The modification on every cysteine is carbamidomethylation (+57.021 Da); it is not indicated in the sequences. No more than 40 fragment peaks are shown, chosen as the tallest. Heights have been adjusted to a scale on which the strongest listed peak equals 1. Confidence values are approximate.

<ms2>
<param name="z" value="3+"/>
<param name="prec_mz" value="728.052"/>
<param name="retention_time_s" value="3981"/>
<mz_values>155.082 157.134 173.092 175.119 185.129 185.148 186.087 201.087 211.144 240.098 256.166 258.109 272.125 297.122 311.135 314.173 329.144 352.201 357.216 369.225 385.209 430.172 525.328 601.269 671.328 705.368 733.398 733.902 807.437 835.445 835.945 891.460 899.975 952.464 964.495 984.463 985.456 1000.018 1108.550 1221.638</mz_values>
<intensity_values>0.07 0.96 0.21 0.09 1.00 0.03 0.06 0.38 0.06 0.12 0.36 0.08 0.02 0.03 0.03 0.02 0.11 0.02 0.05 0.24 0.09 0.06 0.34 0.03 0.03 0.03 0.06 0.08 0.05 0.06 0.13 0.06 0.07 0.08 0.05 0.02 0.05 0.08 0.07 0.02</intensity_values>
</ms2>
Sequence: ALAEQGFGGILGVGQGSDRPPR
Confidence: 90%
Modifications: none | Molecular formula: C94H152N30O30 | Theoretical neutral mass: 2181.1291 Da | Intensity explained: 84% | Cleavages seen: 8 of 21 | Observed mass: 2181.134 Da | Stretches of unproven order: A1-L2, G6-F7, G8-D18
Labelled peaks: b2 185.129, a2 157.134, AE internal 201.087, b3 256.166, y4 525.328, y3 369.225, AE-CO internal 173.092, EQ-H2O internal 240.098, AEQ internal 329.144, b4 385.209, y1 175.119, y15++ iso1 733.902, y9-NH3 952.464, EQ internal 258.109, y11-NH3 1108.550, y17++ 835.445, QG internal 186.087, y15++ 733.398, a4 357.216, AEQ-H2O internal 311.135, y12-NH3 1221.638, LAE internal 314.173, y3-NH3 352.201

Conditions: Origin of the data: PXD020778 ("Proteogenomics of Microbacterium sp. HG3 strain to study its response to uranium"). Sample species: Microbacterium sp. Conditions of this sample: strain: HG3. Enzymatic digestion was performed using trypsin. Instrument: Q Exactive HF.